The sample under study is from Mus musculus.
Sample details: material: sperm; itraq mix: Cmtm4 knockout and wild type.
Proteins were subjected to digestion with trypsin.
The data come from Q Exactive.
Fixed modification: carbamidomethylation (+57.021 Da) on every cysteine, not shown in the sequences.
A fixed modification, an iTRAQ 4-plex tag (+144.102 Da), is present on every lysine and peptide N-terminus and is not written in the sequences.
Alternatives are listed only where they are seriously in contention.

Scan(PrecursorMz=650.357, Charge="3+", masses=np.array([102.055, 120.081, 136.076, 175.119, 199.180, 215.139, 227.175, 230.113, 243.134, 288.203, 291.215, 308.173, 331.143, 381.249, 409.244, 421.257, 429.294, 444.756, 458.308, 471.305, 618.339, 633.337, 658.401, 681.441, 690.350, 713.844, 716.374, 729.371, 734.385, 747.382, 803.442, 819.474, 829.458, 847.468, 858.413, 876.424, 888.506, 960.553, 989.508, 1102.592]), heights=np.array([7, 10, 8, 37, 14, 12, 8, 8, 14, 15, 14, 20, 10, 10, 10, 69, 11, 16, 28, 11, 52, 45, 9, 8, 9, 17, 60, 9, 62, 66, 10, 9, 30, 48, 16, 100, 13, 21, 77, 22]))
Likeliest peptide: YLPDTLLLEECGLLR
Probability correct: 99%
Also possible: none
Modified residues: only the fixed ones; Calculated monoisotopic mass: 1948.0461 Da; Share of listed intensity explained: 85%; Cleavages seen: 13 of 14; Protein match: Catechol O-methyltransferase (Comt, O88587); Taxon: Mus musculus; Observed mass: 1948.049 Da
Annotated peaks:
y1	175.119
y2	288.203
y4	458.308
y5	618.339
y6	747.382
y7	876.424
y8	989.508
y9	1102.592
y12++	716.374
b1	308.173
b2	421.257
b4	633.337
b5	734.385
b6	847.468
b7	960.553
y6-H2O	729.371
y7-H2O	858.413
b6-H2O	829.458
a6	819.474
internal-LL-CO	199.180
internal-TL	215.139
internal-LL	227.175
internal-LE	243.134
internal-CGL	331.143
E immonium	102.055
Y immonium	136.076